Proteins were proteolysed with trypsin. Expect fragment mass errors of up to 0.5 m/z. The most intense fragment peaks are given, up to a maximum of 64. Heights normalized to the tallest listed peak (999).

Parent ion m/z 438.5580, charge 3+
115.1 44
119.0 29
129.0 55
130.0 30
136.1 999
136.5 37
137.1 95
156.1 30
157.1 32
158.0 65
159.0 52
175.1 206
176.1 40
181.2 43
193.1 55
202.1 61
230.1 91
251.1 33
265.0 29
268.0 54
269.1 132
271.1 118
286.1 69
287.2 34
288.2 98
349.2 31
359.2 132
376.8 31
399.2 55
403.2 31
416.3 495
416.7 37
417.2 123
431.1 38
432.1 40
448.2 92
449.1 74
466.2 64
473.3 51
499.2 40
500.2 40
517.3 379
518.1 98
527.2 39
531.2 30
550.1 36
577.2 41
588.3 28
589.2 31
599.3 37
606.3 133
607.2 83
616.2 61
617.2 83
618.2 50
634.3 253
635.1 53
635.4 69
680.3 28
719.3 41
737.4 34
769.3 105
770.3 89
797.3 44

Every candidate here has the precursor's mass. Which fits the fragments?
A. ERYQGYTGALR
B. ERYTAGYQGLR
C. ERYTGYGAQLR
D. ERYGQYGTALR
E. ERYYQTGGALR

A, namely ERYQGYTGALR. Counting the matched b and y ions gives 13 for A, 6 for B, 8 for C, 10 for D and 8 for E.

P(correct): 99%
Matched peaks: 136.1 Imm-Y | 416.3 y4 | 517.3 y5 | 634.3 b5 | 175.1 y1 | 269.1 b2-NH3 | 359.2 y3 | 271.1 y2-NH3 | 288.2 y2 | 518.1 y5 iso1 | 617.2 b5-NH3 | 286.1 b2 | 616.2 b5-H2O | 797.3 b6 | 577.2 b4 | 737.4 y7 | 157.1 y1-H2O | 680.3 y6